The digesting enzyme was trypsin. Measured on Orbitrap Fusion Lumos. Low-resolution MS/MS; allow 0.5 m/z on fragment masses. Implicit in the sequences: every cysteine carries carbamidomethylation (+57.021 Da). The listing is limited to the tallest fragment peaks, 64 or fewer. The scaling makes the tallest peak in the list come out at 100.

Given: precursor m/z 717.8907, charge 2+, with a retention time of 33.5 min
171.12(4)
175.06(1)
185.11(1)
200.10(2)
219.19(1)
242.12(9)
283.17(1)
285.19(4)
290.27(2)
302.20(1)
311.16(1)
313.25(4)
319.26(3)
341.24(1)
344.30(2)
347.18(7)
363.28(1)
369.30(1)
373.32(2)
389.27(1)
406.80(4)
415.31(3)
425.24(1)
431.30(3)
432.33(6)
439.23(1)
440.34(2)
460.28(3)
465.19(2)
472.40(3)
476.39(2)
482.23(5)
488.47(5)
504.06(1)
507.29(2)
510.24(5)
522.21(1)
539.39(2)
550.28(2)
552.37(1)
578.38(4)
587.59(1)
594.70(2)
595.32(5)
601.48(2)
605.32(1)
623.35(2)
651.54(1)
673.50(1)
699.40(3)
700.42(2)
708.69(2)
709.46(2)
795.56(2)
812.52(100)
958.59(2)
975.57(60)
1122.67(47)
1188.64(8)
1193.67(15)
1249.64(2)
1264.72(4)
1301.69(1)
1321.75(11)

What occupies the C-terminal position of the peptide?
R, that is, arginine.

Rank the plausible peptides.
IGAAFYPDQVVVR
P(correct): 0.99

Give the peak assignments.
- y7, 812.52
- y8, 975.57
- y9, 1122.67
- y10, 1193.67
- y12, 1321.75
- b3, 242.12
- a5, 432.33
- a6, 595.32
- y8²⁺, 488.47
- y11, 1264.72
- b4, 313.25
- b2, 171.12
- y7²⁺, 406.80
- a4, 285.19
- y4, 472.40
- b5, 460.28
- y7-NH3, 795.56
- b6, 623.35
- y8-NH3, 958.59
- y3, 373.32